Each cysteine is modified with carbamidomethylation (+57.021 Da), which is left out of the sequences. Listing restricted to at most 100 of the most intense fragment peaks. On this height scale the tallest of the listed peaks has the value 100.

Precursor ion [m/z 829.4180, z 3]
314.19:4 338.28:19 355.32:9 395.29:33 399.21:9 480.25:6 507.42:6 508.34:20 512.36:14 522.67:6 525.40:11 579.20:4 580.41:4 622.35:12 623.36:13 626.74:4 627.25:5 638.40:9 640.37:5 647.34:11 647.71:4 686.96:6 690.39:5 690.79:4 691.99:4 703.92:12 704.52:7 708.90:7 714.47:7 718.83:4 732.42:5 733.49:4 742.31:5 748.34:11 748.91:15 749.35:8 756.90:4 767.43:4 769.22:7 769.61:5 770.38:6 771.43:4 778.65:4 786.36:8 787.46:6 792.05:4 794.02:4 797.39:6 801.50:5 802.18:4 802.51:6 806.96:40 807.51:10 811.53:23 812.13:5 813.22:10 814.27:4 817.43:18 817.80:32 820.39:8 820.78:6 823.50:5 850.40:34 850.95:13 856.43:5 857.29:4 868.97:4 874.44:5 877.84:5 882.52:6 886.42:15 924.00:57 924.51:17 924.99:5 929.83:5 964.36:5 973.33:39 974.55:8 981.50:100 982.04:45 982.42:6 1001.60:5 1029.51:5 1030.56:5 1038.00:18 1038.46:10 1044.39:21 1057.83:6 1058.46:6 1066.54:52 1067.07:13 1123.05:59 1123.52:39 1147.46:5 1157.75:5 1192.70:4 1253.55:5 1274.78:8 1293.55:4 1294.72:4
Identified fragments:
  981.50 y19 2+
  1123.05 y22 2+
  924.00 y18 2+
  1066.54 y21 2+
  806.96 y16 2+
  973.33 y9
  850.40 y17 2+
  395.29 b4-NH3
  1044.39 y10
  508.34 b5-NH3
  338.28 b3-NH3
  1038.00 y20 2+
  886.42 y8
  512.36 y4
  623.36 b6-NH3
  622.35 b6-H2O
  748.34 b15-H2O 2+
  525.40 b5
  355.32 b3
  708.90 y14 2+
  856.43 b8-H2O
  874.44 b8
  742.31 y6
  640.37 b6
  627.25 y5
  857.29 b8-H2O M+1
Possible peptides:
#1 QILGLDFSPVGTTLASGSDDHTVR - 0.99
Calculated mass: 2485.2449 Da; Precursor error: -5.1 ppm; Backbone bonds with an ion: 14 of 23; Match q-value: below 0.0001; Protein match: Pre-mRNA processing factor 4 (PRP4)-like domain-containing protein (AB1Y20_019337, A0AB34JU43)

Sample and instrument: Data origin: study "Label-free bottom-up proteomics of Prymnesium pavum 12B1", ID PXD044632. Sample organism: Prymnesium parvum. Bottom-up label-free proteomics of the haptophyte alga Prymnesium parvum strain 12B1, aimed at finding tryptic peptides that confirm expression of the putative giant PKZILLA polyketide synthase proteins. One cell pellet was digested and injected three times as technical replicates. Conditions of this sample: strain: 12B1; material: lyophilized cell pellet; extract: tryptic peptides (urea/SDS lysate). Protein cleavage by trypsin. Instrument: Orbitrap Fusion, CID. Fragment m/z values are accurate only to about 0.5.